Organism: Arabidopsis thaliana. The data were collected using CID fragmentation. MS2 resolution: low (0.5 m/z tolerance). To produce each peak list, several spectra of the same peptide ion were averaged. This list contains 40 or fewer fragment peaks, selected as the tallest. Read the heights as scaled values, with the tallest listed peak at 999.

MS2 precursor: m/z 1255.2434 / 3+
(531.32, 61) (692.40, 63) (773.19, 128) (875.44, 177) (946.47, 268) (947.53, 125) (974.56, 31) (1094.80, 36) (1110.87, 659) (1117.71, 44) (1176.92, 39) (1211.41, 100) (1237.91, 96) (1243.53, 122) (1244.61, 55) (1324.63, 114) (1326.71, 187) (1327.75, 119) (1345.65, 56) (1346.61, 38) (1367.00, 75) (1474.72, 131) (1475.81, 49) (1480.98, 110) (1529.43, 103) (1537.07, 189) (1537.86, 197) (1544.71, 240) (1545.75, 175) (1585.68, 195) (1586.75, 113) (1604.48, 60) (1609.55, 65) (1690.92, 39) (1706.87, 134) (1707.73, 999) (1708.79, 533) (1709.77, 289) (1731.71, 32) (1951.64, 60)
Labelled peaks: 531.32 [y5], 875.44 [y8 +AIC(cam)], 946.47 [y9 +A], 1326.71 [y13], 1585.68 [y16 +N(deam)GS], 1110.87 [y21++], 1243.53 [b8], 1544.71 [b11 +TEA], 1707.73 [b12 +Y], 1324.63 [b21++], 1480.98 [b25++], 1537.07 [b26++ +I], 947.53 [y9 M+1], 1244.61 [b8 M+1], 1327.75 [y13 M+1], 1545.75 [b11 M+1], 1586.75 [y16 M+1], 1708.79 [b12 M+1]
Assignment: (itraq8)-YC(cam)DDDGNVTEAYPFNLN(deam)GSPLGIAAIC(cam)SPDGR
How sure: medium
Other candidates: (itraq8)-YC(cam)DDDGN(deam)VTEAYPFNLNGSPLGIAAIC(cam)SPDGR (very low)
The doubt is over which residue is modified.